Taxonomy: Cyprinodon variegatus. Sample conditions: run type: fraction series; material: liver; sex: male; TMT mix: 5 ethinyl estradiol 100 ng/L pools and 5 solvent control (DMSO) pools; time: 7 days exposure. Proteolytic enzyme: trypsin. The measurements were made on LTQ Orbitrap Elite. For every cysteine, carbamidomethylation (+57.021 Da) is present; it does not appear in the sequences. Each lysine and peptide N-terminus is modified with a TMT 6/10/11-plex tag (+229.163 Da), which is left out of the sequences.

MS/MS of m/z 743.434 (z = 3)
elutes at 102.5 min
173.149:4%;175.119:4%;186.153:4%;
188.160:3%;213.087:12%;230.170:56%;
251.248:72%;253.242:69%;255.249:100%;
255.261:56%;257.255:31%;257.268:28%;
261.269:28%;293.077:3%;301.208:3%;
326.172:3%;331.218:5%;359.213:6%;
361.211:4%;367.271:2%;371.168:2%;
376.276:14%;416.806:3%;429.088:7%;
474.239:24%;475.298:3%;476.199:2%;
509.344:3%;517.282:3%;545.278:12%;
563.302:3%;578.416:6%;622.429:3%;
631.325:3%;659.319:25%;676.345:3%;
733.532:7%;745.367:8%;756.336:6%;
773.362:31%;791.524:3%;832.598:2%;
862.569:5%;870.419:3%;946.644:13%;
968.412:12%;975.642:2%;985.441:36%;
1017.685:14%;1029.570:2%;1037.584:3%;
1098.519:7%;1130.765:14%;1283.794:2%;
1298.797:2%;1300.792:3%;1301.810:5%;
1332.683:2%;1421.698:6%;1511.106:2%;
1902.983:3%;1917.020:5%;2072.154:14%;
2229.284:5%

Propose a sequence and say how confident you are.
EDANNPDILANVKK - 99%

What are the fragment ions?
cleaved tag at 230.170, int. PDI at 326.172, a1 at 331.218, b1 at 359.213, y2++ at 367.271, y1 at 376.276, y3++ at 416.806, b2 at 474.239, y5++ at 509.344, a3 at 517.282, b3 at 545.278, y7++ at 622.429, a4 at 631.325, b4 at 659.319, y2 at 733.532, a5 at 745.367, b5-NH3 at 756.336, b5 at 773.362, y3 at 832.598, b6 at 870.419, y4 at 946.644, b7-NH3 at 968.412, b7 at 985.441, y5 at 1017.685, b8 at 1098.519, y6 at 1130.765

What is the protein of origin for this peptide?
RRM domain-containing protein (A0A3Q2DX40), residues 85 to 98.

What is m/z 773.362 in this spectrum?
That's b5 at m/z 773.362, in other words the first 5 residues (EDANN), charge 1+.

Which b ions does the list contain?
b1, b2, b3, b4, b5, b6, b7 and b8.